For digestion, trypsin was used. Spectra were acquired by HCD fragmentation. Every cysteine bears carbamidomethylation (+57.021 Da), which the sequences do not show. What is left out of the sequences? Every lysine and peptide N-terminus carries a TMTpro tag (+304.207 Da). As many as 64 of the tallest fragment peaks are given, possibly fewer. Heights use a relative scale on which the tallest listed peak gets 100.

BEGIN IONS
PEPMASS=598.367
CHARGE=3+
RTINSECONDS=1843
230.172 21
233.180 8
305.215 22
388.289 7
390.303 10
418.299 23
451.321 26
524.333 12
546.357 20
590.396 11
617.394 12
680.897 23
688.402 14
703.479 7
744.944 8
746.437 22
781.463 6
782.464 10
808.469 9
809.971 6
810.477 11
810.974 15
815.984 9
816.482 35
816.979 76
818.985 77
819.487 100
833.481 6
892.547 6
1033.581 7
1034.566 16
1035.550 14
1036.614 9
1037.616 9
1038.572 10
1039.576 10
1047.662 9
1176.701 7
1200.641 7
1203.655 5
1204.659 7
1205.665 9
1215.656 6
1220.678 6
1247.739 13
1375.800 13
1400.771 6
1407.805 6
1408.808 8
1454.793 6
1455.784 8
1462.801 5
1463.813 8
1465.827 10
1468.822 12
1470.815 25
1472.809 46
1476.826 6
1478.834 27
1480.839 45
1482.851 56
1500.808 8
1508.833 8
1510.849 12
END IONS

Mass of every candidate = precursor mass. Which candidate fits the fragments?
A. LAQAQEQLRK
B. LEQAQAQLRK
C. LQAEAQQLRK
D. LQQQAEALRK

C
Matched b and y ions stand at 7 for A, 7 for B, 11 for C and 6 for D.

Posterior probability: 0.99
Fragment annotation: 305.215 (intact tag), 390.303 (a_1), 418.299 (b_1), 451.321 (y_1), 524.333 (y_6^2+), 546.357 (b_2), 590.396 (y_2-NH3), 617.394 (b_3), 688.402 (y_9^2+), 703.479 (y_3-NH3), 746.437 (b_4), 1047.662 (y_6), 1176.701 (y_7), 1247.739 (y_8), 1375.800 (y_9)